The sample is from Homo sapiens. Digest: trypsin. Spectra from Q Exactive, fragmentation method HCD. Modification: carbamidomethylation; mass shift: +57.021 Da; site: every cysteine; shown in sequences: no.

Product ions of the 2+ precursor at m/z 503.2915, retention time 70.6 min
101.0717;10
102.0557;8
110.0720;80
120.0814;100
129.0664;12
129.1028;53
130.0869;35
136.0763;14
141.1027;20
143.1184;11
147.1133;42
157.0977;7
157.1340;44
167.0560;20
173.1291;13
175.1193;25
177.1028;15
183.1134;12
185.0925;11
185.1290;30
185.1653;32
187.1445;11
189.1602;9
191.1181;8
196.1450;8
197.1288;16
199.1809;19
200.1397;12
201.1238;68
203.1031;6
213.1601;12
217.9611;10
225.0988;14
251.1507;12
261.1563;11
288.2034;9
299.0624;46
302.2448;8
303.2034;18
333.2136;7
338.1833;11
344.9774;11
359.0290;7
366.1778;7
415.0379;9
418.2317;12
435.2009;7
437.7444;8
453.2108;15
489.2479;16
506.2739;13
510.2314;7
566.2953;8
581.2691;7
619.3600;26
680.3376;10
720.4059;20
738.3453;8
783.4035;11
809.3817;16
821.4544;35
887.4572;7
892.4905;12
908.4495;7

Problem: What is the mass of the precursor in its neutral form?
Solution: The m/z less the proton mass (1.00728), all multiplied by 2, is 1004.568 Da.

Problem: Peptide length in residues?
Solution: 8 residues.

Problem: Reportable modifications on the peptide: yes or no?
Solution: Yes, it carries dioxidation on W6.

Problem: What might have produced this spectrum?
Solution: LATTLW[Dioxidation]LR (probable)

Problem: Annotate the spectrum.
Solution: 157.13 a2, 175.12 y1, 185.13 b2, 288.20 y2, 437.74 y7-H2O++, 489.25 y3-NH3, 506.27 y3, 619.36 y4, 720.41 y5, 821.45 y6, 892.49 y7

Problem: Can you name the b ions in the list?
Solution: b2.

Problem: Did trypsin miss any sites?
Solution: No site was missed.